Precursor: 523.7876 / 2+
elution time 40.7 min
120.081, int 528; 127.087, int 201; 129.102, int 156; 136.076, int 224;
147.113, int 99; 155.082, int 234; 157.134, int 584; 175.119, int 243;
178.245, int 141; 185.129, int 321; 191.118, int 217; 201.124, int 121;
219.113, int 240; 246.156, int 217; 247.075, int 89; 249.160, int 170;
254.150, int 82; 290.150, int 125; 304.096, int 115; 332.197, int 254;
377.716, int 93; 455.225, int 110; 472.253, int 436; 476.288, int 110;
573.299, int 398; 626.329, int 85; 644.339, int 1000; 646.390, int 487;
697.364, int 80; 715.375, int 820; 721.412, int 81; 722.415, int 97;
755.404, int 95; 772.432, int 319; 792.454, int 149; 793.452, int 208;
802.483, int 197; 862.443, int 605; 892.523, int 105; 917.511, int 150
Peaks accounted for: 175.119 = y1 | 246.156 = y2 | 472.253 = y4 | 573.299 = y5 | 644.339 = y6 | 715.375 = y7 | 862.443 = y8 | 185.129 = b2 | 332.197 = b3 | 455.225 = y4-NH3 | 626.329 = y6-H2O | 697.364 = y7-H2O | 157.134 = a2 | 191.118 = internal FA-CO | 219.113 = internal FA | 290.150 = internal FAA | 120.081 = imm. F
Sequence: ALFAATPEAR
Conf.: very high, 99%
Other candidates: -
Modified residues: none
Monoisotopic mass: 1045.5556 Da
Mass error: +4.8 ppm
Intensity explained: 63%
Bond coverage: 7 of 9
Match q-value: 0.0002
Observed mass: 1045.561 Da
Stretches of unproven order: A1-L2, P7-E8

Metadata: Material from Moorella thermoacetica ATCC 39073 was analysed. Sample details: strain: ATCC 39073. Enzyme: trypsin. The instrument was Orbitrap Fusion Lumos, and the fragmentation method was HCD.